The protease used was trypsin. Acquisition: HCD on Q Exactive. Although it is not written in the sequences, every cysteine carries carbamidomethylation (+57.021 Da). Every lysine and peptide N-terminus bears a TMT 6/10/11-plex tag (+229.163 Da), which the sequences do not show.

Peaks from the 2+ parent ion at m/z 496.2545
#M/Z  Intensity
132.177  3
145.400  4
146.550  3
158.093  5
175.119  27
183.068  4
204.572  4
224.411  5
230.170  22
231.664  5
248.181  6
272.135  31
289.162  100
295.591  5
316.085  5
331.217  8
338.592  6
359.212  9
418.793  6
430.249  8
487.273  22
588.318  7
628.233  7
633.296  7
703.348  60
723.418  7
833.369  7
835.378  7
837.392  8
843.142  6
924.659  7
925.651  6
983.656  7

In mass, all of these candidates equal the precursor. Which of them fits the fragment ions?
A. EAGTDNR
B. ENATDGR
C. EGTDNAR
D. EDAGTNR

It is A, EAGTDNR. b and y ions matched: 8 for A, 3 for B, 3 for C and 5 for D.

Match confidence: 0.99
Peak labels:
- 289.162: y(2)
- 703.348: b(5)
- 272.135: y(2)-NH3
- 175.119: y(1)
- 487.273: b(3)
- 230.170: intact tag
- 359.212: b(1)
- 430.249: b(2)
- 331.217: a(1)
- 633.296: y(6)
- 588.318: b(4)
- 158.093: y(1)-NH3